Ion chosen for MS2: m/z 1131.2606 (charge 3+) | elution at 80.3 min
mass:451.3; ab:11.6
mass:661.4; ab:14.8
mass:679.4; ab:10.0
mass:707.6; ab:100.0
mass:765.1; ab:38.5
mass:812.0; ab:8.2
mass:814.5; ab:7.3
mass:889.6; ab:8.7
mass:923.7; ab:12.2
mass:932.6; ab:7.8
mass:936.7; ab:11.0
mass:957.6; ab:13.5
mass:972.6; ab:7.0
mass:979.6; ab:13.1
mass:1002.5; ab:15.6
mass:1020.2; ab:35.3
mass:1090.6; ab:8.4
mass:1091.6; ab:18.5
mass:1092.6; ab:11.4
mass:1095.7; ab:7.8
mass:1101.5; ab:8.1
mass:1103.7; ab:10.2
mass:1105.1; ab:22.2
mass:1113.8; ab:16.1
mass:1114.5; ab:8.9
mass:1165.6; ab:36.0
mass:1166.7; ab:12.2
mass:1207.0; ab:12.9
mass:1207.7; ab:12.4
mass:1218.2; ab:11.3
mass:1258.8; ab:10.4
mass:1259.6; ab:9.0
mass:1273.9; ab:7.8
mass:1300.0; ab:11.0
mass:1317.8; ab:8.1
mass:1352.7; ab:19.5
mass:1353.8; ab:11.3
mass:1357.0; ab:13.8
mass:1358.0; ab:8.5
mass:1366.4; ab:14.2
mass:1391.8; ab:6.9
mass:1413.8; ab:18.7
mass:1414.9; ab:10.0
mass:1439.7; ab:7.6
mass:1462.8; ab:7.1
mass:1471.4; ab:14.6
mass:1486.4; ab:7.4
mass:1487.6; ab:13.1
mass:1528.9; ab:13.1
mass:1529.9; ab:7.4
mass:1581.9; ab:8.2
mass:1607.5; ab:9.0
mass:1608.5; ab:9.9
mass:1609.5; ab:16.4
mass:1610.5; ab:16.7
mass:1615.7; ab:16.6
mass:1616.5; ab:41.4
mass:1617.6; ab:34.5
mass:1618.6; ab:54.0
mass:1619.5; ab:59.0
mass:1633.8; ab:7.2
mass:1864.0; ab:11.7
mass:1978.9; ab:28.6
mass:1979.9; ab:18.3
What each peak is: 451.3 [y1], 661.4 [y3], 957.6 [y6], 1113.8 [y7], 1413.8 [y9], 707.6 [y9^2+], 1528.9 [y10], 765.1 [y10^2+], 814.5 [y11^2+], 936.7 [y13^2+], 1114.5 [y16^2+], 1207.0 [y18^2+], 1300.0 [y20^2+], 1487.6 [y23^2+], 679.4 [b3], 979.6 [b6], 1165.6 [b8], 1391.8 [b10], 1633.8 [b12], 1864.0 [b14], 932.6 [b14^2+], 1978.9 [b15], 1218.2 [b18^2+], 1366.4 [b21^2+], 1471.4 [b23^2+], 1095.7 [y7-18], 1105.1 [y16-18^2+], 923.7 [b14-18^2+], 1357.0 [y21^2+ or b21-18^2+], 1166.7 [b8 isotope], 1529.9 [y10 isotope], 1979.9 [b15 isotope]
Candidate peptides:
#1 [TMTpro]-LNFNGEGEPEELMVDNWRPAQPLK[TMTpro] [99%]
PTMs: a TMTpro tag on the N-terminus and a TMTpro tag on K24
Theoretical neutral mass: 3390.7528 Da
Mass error: +2.1 ppm
Matched intensity: 51%
Bonds covered: 15 of 23
Species: Homo sapiens
Neutral mass: 3390.760 Da
Order taken from the database: N2-F3, G5-E6, G7-E8, P9-E10, N16-W17, P19-Q21, P22-L23

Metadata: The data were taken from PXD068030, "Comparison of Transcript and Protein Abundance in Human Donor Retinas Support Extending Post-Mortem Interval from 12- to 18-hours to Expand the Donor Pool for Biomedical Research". Species of origin: Homo sapiens. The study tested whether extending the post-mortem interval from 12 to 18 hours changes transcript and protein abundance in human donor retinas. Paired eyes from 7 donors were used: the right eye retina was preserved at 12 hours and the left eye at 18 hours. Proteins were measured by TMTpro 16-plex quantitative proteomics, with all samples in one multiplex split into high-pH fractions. Sample conditions: material: retina (macular punch inferior to fovea); mixed in multiplex: post-mortem interval 12 h and 18 h, 7 donors; fraction: high pH fraction 27% acetonitrile. Enzyme used for proteolysis: trypsin. MS2 spectra: CID, acquired on Orbitrap Eclipse. MS2 resolution: low (0.5 m/z tolerance).